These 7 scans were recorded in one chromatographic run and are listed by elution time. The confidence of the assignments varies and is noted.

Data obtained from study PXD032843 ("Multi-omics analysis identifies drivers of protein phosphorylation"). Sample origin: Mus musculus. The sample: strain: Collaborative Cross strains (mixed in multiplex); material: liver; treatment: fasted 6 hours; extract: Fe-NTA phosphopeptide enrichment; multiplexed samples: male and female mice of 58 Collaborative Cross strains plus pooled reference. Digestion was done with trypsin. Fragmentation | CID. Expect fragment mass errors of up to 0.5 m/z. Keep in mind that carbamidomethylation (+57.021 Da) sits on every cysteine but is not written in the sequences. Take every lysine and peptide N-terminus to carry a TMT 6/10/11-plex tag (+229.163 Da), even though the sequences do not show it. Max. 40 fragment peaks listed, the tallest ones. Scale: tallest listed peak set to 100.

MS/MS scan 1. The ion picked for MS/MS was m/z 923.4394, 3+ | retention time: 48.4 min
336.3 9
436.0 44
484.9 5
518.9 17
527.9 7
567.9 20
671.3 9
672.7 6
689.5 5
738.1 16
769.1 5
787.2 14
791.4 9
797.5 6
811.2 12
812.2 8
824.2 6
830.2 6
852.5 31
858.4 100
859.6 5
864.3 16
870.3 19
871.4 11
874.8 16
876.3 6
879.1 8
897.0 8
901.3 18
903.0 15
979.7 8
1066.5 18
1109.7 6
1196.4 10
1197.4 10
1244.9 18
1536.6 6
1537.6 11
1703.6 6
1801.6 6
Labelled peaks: b4-H3PO4++ (436.0); b6-H3PO4++ (567.9); b9-H3PO4++ (738.1); y14++ (769.1); b3 or b9++ (787.2); y7 (811.2); b10++ (830.2); y15++ (852.5); b4-H3PO4 (870.3); b4-H3PO4 isotope (871.4); y16++ (901.3); b13++ (979.7); y11 (1196.4); y14 (1536.6); y15 (1703.6)
Top hit: EAKT[Phospho]PS[Phospho]PQDSQGLPTSTSYR
Estimated probability: 0.85
Modifications: phosphorylation on T4 and phosphorylation on S6

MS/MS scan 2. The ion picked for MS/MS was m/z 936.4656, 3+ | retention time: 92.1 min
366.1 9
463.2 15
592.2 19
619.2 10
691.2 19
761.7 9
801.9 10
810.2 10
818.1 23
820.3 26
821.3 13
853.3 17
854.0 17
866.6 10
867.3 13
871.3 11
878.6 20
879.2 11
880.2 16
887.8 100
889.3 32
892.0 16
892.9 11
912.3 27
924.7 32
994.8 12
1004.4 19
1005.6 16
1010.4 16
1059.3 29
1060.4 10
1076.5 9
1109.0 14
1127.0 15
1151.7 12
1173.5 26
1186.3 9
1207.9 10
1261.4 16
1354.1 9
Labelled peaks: y2 (463.2); y3 (592.2); y4 (691.2); b13-H3PO4++ (761.7); b13++ (810.2); b14-H3PO4++ (818.1); y5 (820.3); y5 isotope (821.3); b15-H3PO4++ (853.3); b14++ (867.3); b16-H3PO4++ (889.3); b17++ (994.8); y7 (1004.4); y7 isotope (1005.6); b18++ or b19-H3PO4++ (1059.3); b20++ (1173.5)
Top hit: EESTGPS[Phospho]PTHTGELAAIEVESK
Estimated probability: 0.45
Alternative assignments: EES[Phospho]TGPSPTHTGELAAIEVESK [0.15]; EEST[Phospho]GPSPTHTGELAAIEVESK [0.10]; EESTGPSPTHT[Phospho]GELAAIEVESK [0.10]

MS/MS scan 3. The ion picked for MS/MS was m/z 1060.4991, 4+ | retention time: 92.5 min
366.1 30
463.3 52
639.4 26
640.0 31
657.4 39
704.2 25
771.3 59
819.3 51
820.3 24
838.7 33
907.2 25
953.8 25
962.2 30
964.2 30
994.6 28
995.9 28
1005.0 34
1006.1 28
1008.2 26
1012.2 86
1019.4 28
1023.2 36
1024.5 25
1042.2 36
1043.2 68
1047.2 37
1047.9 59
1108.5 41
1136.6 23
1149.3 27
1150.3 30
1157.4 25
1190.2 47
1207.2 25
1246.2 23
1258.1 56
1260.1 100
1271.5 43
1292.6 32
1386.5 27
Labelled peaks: y2 (463.3); b4-H2O or b10++ (639.4); b4 (657.4); y4 (704.2); y5 (819.3); y5 isotope (820.3); y15++ (907.2); b17-H3PO4++ or y16++ (964.2); b20++ (1157.4); b22++ (1271.5)
Top hit: QSLVPAHPM[Oxidation]APPS[Phospho]PSTTSSNNNSSSSSNSGWDQLSK
Estimated probability: 0.30
Alternative assignments: QSLVPAHPM[Oxidation]APPSPSTTS[Phospho]SNNNSSSSSNSGWDQLSK [0.05]; QSLVPAHPM[Oxidation]APPSPSTTSS[Phospho]NNNSSSSSNSGWDQLSK [0.05]; QSLVPAHPM[Oxidation]APPSPS[Phospho]TTSSNNNSSSSSNSGWDQLSK [0.05]

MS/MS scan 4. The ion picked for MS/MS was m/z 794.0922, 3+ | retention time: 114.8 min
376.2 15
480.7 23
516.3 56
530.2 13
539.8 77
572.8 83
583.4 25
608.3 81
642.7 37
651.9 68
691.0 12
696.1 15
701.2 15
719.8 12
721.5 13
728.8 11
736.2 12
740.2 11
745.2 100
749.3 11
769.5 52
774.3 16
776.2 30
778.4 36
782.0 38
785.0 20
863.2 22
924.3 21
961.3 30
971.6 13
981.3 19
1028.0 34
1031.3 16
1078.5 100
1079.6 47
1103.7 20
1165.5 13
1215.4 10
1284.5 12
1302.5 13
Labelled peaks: b7++ (480.7); b8++ (516.3); y10++ (539.8); b9++ (572.8); y11++ (583.4); b10++ (608.3); b11-H2O++ (642.7); b11++ (651.9); b13-H2O++ (719.8); b13++ (728.8); b6 (863.2); y8 (924.3); y9 (981.3); b8 (1031.3); y10 (1078.5); y10 isotope (1079.6); b20++ (1103.7); y11 (1165.5); b10 (1215.4); b11 (1302.5)
Top hit: SS[Phospho]PAPNPALASPGPAQLQLVR
Estimated probability: 0.80
Alternative assignments: S[Phospho]SPAPNPALASPGPAQLQLVR [0.10]

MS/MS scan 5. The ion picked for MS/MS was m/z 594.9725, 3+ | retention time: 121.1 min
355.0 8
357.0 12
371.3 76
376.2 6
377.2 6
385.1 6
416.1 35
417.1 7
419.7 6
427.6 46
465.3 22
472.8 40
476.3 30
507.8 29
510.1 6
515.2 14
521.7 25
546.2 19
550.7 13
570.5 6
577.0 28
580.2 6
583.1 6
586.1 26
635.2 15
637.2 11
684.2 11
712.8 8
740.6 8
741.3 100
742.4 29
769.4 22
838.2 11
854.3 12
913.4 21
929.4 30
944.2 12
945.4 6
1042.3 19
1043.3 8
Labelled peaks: y7++ (371.3); y4 (416.1); y4 isotope (417.1); y8++ (427.6); b6++ (465.3); b7-H3PO4++ (472.8); y9++ (507.8); y5 (515.2); b7++ (521.7); b8++ (570.5); b9-H3PO4++ (586.1); b10-H3PO4++ or b9++ (635.2); b10++ (684.2); b11++ (712.8); y7 (741.3); y7 isotope (742.4); b12++ or b5 (769.4); y8 (854.3); b6 (929.4); b7 (1042.3); b7 isotope (1043.3)
Top hit: SAS[Phospho]TLCLPEVGLAR
Estimated probability: 0.50
Alternative assignments: S[Phospho]ASTLCLPEVGLAR [0.20]; SAST[Phospho]LCLPEVGLAR [0.15]

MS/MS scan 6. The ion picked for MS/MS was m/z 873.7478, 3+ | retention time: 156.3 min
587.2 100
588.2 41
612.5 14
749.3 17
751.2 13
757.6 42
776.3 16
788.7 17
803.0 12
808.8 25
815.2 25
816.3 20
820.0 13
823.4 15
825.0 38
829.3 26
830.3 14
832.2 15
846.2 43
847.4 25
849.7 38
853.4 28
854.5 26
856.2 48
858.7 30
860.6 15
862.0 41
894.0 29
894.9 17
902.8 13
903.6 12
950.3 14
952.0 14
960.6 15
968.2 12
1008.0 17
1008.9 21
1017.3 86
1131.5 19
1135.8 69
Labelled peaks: y5 (587.2); y5 isotope (588.2); b4 (749.3); y7 (815.2); b12++ (846.2); b13-H2O++ (894.0); b13++ (902.8); b14++ (960.6); b15-H3PO4++ (968.2); b15-H2O++ (1008.0); b15++ (1017.3); b8-H3PO4 or b17++ (1131.5)
Top hit: FICVT[Phospho]PTTCSNTIDLPMSPR
Estimated probability: 0.45
Alternative assignments: FICVTPTTCS[Phospho]NTIDLPMSPR [0.20]; FICVTPTTCSNT[Phospho]IDLPMSPR [0.10]; FICVTPTT[Phospho]CSNTIDLPMSPR [0.10]

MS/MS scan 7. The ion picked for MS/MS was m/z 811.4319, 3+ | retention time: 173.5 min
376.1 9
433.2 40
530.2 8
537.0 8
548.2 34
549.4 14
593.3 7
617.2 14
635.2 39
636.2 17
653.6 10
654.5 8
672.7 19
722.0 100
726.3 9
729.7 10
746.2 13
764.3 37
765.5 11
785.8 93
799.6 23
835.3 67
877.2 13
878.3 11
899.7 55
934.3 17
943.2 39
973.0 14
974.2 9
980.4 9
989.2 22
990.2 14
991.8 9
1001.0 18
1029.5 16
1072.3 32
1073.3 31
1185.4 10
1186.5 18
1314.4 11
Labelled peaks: y1 (376.1); y2 (433.2); y3-H2O (530.2); b7++ (537.0); y3 (548.2); y3 isotope (549.4); b8++ (593.3); y4-H2O (617.2); y4 (635.2); y4 isotope (636.2); b10-H3PO4++ (672.7); b10++ (722.0); y5-H2O (746.2); y5 (764.3); y5 isotope (765.5); b12-H3PO4++ (785.8); b12++ (835.3); y6 (877.2); b13++ (899.7); b14++ (943.2); b16-H3PO4++ (980.4); b15++ (1001.0); b7 (1072.3); b8 (1185.4)
Top hit: QSTS[Phospho]FLVLQEILESDGK
Estimated probability: 0.45
Alternative assignments: QS[Phospho]TSFLVLQEILESDGK [0.30]; QST[Phospho]SFLVLQEILESDGK [0.20]